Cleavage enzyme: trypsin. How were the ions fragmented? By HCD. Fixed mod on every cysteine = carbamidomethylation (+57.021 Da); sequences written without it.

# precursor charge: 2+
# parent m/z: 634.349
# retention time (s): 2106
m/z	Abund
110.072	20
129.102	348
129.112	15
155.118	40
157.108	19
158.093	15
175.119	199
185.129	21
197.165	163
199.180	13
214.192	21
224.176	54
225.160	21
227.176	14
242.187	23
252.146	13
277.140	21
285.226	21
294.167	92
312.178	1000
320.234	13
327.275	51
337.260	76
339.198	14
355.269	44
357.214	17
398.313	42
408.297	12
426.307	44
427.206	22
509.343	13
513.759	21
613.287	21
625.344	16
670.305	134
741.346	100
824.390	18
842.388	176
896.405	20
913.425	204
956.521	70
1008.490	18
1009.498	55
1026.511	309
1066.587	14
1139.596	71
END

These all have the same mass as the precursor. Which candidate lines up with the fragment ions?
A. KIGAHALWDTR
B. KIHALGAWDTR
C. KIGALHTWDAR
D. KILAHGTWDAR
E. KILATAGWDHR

It's E: KILATAGWDHR. The number of matched b and y ions is 5 for A, 5 for B, 5 for C, 9 for D and 15 for E.

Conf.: almost certain, 99%
Fragment annotation: 110.07 (imm(H)), 129.11 (imm(R)), 157.11 (y_1-H2O), 158.09 (y_1-NH3), 175.12 (y_1), 185.13 (int. LA), 199.18 (int. IL-CO), 214.19 (a_2), 224.18 (b_2-H2O), 225.16 (b_2-NH3), 227.18 (int. IL), 242.19 (b_2), 294.17 (y_2-H2O), 312.18 (y_2), 327.28 (a_3), 337.26 (b_3-H2O), 355.27 (b_3), 357.21 (int. LATA), 398.31 (a_4), 408.30 (b_4-H2O), 426.31 (b_4), 427.21 (y_3), 509.34 (b_5-H2O), 513.76 (y_9(2+)), 613.29 (y_4), 625.34 (precursor-H2O(2+)), 670.31 (y_5), 741.35 (y_6), 842.39 (y_7), 896.41 (y_8-NH3), 913.43 (y_8), 956.52 (b_9), 1008.49 (y_9-H2O), 1026.51 (y_9), 1139.60 (y_10)